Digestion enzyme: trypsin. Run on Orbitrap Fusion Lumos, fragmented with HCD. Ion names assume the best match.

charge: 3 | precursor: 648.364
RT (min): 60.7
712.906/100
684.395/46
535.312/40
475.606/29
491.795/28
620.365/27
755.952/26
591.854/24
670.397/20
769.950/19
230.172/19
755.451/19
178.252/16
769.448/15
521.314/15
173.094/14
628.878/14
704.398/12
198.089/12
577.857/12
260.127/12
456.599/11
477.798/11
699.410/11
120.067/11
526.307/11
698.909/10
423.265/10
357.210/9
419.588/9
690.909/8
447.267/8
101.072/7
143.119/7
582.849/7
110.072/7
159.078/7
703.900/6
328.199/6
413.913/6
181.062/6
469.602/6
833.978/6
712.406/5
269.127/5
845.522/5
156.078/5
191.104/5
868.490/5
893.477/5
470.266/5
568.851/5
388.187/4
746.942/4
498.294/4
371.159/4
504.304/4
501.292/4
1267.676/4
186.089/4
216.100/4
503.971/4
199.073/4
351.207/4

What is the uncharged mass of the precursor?
Computed: 1942.070 Da. Method: (m/z − 1.00728) × 3.

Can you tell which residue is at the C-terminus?
The residue is threonine (T).

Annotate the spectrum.
101.072 -> imm(Q) | 110.072 -> imm(H) | 120.067 -> y_1 | 159.078 -> SA internal | 173.094 -> y_2-18 | 186.089 -> GQ internal | 191.104 -> y_2 | 198.089 -> QS-18 internal | 216.100 -> QS internal | 230.172 -> intact tag | 260.127 -> y_3-18 | 388.187 -> y_4-18 | 423.265 -> b_3^2 | 491.795 -> b_4^2 | 526.307 -> b_5-18^2 | 535.312 -> b_5^2 | 582.849 -> b_6-18^2 | 591.854 -> b_6^2 | 620.365 -> b_7^2 | 684.395 -> b_8^2 | 703.900 -> b_9-18^2 | 704.398 -> b_9-17^2 | 712.906 -> b_9^2 | 769.448 -> b_10^2 | 769.950 -> b_10^2 13C | 845.522 -> b_3

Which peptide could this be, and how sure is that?
[+229.1629]-EK[+229.1629]EHSLGQGIQSAT - 0.99